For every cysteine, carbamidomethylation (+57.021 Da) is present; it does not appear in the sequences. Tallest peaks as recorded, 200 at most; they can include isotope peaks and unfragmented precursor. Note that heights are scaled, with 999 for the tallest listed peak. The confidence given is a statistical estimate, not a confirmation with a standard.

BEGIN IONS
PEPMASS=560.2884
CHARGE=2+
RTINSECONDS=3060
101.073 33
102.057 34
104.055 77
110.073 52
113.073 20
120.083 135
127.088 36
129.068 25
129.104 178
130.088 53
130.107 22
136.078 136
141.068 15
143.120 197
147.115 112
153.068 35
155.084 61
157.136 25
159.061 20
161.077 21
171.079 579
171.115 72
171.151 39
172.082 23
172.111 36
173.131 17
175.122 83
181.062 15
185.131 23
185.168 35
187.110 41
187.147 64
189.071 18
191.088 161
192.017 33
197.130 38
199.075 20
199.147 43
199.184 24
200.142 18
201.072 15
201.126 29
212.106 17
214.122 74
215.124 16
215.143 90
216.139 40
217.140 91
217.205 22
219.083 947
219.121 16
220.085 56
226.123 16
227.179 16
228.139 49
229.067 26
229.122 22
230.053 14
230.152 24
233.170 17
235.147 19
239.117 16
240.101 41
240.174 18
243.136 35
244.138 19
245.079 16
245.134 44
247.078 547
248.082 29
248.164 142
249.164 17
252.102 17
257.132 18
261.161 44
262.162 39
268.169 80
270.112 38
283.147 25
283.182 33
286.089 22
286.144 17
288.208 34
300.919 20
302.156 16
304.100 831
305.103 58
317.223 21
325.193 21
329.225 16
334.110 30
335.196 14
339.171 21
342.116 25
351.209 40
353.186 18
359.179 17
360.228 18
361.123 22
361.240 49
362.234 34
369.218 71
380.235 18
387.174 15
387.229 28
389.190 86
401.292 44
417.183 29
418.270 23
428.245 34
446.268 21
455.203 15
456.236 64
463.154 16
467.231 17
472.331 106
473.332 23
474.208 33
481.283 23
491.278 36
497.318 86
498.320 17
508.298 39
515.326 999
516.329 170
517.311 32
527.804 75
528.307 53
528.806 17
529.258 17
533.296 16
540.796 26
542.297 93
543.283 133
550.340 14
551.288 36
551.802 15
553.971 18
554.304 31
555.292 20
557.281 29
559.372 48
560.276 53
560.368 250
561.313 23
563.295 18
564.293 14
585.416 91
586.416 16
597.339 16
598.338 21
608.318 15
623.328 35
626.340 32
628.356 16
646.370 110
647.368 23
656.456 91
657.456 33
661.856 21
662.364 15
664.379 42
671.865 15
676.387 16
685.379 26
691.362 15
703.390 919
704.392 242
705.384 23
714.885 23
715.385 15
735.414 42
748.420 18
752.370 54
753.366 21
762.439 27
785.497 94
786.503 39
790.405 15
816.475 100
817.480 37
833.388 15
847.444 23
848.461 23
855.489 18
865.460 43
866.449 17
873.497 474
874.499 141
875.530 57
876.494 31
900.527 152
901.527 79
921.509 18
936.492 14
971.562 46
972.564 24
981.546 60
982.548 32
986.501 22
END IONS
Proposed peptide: DMGIGMPGLTK (confidence 99%)
Monoisotopic mass: 1118.5464 Da; Matched intensity: 56%; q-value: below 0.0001; Measured neutral mass: 1118.562 Da
Peak annotations: 147.12 -> y_1, 248.16 -> y_2, 418.27 -> y_4, 515.33 -> y_5, 646.37 -> y_6, 703.39 -> y_7, 816.48 -> y_8, 873.50 -> y_9, 247.08 -> b_2, 304.10 -> b_3, 417.18 -> b_4, 474.21 -> b_5, 129.10 -> y_1-H2O, 130.09 -> y_1-NH3, 230.15 -> y_2-H2O, 497.32 -> y_5-H2O, 628.36 -> y_6-H2O, 685.38 -> y_7-H2O, 855.49 -> y_9-H2O, 428.25 -> y_9-H2O++, 229.07 -> b_2-H2O, 286.09 -> b_3-H2O, 219.08 -> a_2, 389.19 -> a_4, 551.29 -> precursor-H2O++, 127.09 -> PG-CO internal, 143.12 -> GI-CO internal, 155.08 -> PG internal, 161.08 -> MG-CO internal, 171.12 -> GI internal, 187.15 -> LT-CO internal, 189.07 -> MG internal, 197.13 -> LT-H2O internal, 215.14 -> LT internal, 228.14 -> GIG internal, 268.17 -> PGL internal, 302.16 -> MGI internal, 359.18 -> MGIG internal, 369.22 -> PGLT internal, 104.06 -> immonium M, 130.11 -> y_1-H2O isotope, 220.09 -> a_2 isotope, 248.08 -> b_2 isotope, 249.16 -> y_2 isotope, 305.10 -> b_3 isotope, 498.32 -> y_5-H2O isotope, 516.33 -> y_5 isotope, 647.37 -> y_6 isotope, 704.39 -> y_7 isotope, 817.48 -> y_8 isotope, 874.50 -> y_9 isotope

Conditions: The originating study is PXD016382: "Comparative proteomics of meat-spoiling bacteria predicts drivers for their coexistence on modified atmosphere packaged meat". Sample details: material: bacterial cells; medium: meat simulation medium; time: exponential growth phase. The sample was digested using trypsin. Measured on Q Exactive HF-X (HCD).